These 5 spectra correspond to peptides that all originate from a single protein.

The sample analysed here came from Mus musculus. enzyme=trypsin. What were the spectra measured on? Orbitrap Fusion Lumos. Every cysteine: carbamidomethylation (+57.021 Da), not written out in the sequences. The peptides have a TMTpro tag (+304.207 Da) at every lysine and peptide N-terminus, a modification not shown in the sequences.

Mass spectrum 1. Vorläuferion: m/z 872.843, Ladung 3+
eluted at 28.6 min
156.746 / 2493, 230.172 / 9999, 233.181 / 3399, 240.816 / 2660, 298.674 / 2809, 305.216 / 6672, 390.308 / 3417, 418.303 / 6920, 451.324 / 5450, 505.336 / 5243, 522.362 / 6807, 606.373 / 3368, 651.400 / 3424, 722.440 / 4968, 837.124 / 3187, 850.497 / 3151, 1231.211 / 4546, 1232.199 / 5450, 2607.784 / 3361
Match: LSTPSKTEGSAVQAEAK [0.99]
Peak annotations: whole tag 305.216, a1 390.308, b1 418.303, y1 451.324, b2 505.336, y2 522.362, b3 606.373, y3 651.400, y4 722.440, y5 850.497

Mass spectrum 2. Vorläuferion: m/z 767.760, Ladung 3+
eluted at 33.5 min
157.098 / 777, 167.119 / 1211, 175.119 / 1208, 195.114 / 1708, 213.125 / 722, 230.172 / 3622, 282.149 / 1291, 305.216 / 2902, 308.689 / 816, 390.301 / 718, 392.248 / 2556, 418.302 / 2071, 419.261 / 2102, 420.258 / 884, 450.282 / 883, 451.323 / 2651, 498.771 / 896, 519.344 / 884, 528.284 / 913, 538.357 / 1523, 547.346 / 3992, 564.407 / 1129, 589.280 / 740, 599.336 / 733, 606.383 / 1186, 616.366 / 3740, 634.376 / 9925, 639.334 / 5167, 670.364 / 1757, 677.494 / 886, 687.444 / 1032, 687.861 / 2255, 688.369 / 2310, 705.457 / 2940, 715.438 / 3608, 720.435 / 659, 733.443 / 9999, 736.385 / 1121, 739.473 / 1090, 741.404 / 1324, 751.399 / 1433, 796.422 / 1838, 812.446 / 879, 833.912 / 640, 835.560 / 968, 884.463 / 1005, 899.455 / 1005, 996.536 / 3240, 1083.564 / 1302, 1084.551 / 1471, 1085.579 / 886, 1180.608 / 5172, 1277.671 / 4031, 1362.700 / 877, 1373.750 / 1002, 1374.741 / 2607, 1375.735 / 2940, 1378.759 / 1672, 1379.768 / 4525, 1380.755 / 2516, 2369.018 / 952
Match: LESVPPPPPSPSAAAAGAPGAR [0.99]
Peak annotations: int PP-CO 167.119, y1 175.119, int PP 195.114, whole tag 305.216, a1 390.301, b1 418.302, y12^2+ 498.771, a2 519.344, y6 528.284, b2 547.346, y7 599.336, a3 606.383, b3-H2O 616.366, b3 634.376, y15^2+ 639.334, y8 670.364, y16^2+ 687.861, y16^2+ iso1 688.369, b4-H2O 715.438, b4 733.443, y17^2+ 736.385, y9 741.404, y10 812.446, y11 899.455, y12 996.536, y13 1083.564, y14 1180.608, y15 1277.671

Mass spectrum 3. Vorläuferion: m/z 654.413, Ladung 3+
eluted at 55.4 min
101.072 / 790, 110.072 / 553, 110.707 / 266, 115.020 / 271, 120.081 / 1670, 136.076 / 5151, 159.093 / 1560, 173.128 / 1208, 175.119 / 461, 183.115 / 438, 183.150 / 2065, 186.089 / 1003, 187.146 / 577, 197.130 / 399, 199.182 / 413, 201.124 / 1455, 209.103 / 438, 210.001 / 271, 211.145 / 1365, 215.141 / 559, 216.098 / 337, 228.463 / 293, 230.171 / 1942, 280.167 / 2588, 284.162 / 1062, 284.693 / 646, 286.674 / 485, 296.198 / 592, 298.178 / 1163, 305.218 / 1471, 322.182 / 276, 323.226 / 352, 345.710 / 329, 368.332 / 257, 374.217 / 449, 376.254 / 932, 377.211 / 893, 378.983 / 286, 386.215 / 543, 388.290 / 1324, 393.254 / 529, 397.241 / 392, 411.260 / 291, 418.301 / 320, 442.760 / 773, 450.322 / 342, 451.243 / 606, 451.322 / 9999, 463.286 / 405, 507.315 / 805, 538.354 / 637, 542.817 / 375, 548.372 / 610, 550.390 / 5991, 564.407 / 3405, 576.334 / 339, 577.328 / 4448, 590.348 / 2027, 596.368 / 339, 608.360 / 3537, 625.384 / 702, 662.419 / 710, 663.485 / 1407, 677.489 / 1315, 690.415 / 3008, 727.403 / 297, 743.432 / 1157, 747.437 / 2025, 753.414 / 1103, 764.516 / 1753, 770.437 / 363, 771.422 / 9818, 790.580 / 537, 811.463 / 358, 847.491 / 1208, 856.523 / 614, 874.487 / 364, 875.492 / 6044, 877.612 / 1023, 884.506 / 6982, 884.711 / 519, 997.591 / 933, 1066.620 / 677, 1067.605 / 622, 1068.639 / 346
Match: TTTYLISLTLVK [0.99]
Peak annotations: Imm-Y 136.076, int IS-CO 173.128, int IS-H2O 183.115, int LT-CO 187.146, int LT-H2O 197.130, int IS 201.124, int LT 215.141, whole tag 305.218, y1 451.322, b2 507.315, y2 550.390, b3-H2O 590.348, b3 608.360, a4 743.432, b4-H2O 753.414, y4 764.516, b4 771.422, y5 877.612, b5 884.506, b6 997.591, b7-H2O 1066.620

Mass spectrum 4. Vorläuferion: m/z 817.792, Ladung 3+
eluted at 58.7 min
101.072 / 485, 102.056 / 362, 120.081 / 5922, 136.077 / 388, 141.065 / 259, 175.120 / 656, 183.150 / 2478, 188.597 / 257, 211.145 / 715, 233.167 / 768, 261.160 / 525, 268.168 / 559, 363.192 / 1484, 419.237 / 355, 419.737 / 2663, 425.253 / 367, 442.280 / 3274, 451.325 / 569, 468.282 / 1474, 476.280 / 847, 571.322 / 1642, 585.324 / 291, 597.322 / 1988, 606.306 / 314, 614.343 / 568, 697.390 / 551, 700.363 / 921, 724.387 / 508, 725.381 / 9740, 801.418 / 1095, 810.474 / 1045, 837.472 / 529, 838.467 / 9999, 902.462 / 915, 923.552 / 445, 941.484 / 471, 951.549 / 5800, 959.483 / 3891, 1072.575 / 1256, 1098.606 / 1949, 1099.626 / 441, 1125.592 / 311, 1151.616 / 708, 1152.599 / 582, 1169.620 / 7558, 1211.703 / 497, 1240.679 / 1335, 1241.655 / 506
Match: YEQLLFLAPLGTTEEPLGR [0.99]
Peak annotations: Imm-Q 101.072, Imm-E 102.056, Imm-F 120.081, Imm-Y 136.077, y1 175.120, int PL-CO 183.150, int PL 211.145, int LF-CO 233.167, int LF 261.160, int PLG 268.168, y4-NH3 425.253, y4 442.280, b1 468.282, y5 571.322, b2 597.322, a3 697.390, y6 700.363, b3 725.381, y7 801.418, a4 810.474, b4 838.467, y8 902.462, a5 923.552, b5 951.549, y9 959.483, y10 1072.575, y11-H2O 1151.616, y11-NH3 1152.599, y11 1169.620, b7 1211.703

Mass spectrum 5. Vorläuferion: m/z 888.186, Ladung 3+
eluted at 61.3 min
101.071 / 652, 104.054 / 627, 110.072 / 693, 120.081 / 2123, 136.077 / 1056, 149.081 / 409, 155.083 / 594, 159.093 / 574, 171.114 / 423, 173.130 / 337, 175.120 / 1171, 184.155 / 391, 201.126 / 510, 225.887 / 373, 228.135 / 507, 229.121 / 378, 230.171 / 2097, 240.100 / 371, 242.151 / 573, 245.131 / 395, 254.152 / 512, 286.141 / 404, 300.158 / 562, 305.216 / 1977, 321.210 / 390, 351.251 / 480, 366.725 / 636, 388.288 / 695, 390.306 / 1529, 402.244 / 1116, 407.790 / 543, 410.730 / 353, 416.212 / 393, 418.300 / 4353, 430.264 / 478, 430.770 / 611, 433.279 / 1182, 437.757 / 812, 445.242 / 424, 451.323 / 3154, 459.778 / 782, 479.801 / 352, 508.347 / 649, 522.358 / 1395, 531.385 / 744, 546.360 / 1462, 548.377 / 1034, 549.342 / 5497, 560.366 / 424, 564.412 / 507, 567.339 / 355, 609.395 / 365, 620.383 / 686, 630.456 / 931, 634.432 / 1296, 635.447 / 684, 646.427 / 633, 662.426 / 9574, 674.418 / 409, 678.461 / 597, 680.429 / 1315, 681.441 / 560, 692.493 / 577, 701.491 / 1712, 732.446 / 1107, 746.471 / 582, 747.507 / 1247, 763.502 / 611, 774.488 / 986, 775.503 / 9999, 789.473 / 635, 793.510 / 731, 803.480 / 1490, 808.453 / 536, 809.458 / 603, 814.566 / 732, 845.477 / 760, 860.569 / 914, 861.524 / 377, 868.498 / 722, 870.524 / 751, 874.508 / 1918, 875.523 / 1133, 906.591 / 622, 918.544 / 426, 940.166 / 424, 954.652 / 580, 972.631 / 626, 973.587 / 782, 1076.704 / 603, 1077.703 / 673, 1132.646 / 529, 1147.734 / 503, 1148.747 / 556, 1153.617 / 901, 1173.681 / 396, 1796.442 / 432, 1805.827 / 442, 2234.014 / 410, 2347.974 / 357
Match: QLWAAVEAQDVAAVLLLLAHAR [0.99]
Peak annotations: Imm-Q 101.071, Imm-H 110.072, Imm-W 159.093, y1 175.120, whole tag 305.216, b1 433.279, b2 546.360, y5 567.339, y6 680.429, b3 732.446, y7 793.510, b4 803.480, y16^2+ 845.477, b5 874.508, y8 906.591, b6 973.587, y10 1076.704, y10 iso1 1077.703, y11 1147.734, b8 1173.681

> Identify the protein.
Arf-GAP with GTPase, ANK repeat and PH domain-containing protein 2 (Agap2, Q3UHD9).

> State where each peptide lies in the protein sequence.
TTTYLISLTLVK (12-23), LESVPPPPPSPSAAAAGAPGAR (24-45), LSTPSKTEGSAVQAEAK (832-848), YEQLLFLAPLGTTEEPLGR (1032-1050), QLWAAVEAQDVAAVLLLLAHAR (1051-1072).

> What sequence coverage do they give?
They cover 8% of the protein, 92 of its 1186 residues.